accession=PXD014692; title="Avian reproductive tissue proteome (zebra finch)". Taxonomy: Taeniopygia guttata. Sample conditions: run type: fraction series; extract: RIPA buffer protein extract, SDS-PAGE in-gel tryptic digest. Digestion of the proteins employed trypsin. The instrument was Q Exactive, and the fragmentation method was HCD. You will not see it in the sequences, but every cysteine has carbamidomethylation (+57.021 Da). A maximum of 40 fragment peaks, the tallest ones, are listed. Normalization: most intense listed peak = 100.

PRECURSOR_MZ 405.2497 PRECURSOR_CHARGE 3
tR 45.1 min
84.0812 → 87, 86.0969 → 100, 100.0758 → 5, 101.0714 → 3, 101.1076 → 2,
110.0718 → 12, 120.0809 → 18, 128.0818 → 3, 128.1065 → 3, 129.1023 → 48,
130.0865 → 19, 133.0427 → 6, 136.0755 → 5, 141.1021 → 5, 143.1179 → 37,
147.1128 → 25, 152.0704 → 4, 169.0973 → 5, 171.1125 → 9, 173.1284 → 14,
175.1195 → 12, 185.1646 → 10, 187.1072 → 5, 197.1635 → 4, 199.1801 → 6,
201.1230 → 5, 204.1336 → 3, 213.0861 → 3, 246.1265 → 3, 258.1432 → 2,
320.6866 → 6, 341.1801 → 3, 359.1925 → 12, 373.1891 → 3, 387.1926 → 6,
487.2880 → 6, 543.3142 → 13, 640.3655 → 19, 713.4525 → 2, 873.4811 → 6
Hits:
1. KLVCLLKPDK | 99%
Mods: only the fixed ones
Calculated mass: 1212.7264 Da
Precursor mass error: +0.7 ppm
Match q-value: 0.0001
Protein: Retinol binding protein 5 (RBP5, H0ZSQ7)
Location: 32-41
Interpreted peaks: 84.08 K-NH3 immonium, 86.10 L/I immonium, 101.11 a1, 129.10 y1-H2O, 130.09 y1-NH3, 133.04 C(cam) immonium, 147.11 y1, 341.18 y3-H2O, 359.19 y3, 373.19 internal LVC, 487.29 y4, 543.31 y9++, 713.45 y6, 873.48 y7